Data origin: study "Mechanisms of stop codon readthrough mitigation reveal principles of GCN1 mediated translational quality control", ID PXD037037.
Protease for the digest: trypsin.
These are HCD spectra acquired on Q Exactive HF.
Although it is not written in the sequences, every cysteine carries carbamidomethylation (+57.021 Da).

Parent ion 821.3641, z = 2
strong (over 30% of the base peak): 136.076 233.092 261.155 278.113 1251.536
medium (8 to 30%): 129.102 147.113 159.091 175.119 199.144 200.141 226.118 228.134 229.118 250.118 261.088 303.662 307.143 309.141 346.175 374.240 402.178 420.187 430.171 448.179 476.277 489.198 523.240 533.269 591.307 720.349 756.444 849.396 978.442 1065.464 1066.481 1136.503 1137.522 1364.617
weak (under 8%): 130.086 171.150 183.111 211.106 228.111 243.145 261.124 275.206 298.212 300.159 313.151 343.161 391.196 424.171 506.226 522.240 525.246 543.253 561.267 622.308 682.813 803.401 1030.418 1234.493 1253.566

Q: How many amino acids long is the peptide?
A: The peptide has 14 residues.

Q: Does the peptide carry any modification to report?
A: None.

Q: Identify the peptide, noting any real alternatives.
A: YNLDASEEEDSNKK - 99%

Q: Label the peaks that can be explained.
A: 136.076 Y immonium | 278.113 b2 | 1251.536 y11 | 1065.464 y9 | 1136.503 y10 | 129.102 y1-H2O | 261.088 b2-NH3 | 476.277 y4 | 147.113 y1 | 1364.617 y12 | 228.134 int(NL) | 849.396 y7 | 200.141 int(NL-CO) | 978.442 y8 | 591.307 y5 | 250.118 a2 | 720.349 y6 | 229.118 int(LD) | 489.198 b4-NH3 | 1234.493 y11-NH3 | 682.813 y12(2+) | 391.196 b3 | 506.226 b4 | 130.086 y1-NH3 | 343.161 int(NLD) | 243.145 int(NK) | 275.206 y2

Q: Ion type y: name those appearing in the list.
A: y1, y2, y4, y5, y6, y7, y8, y9, y10, y11 and y12.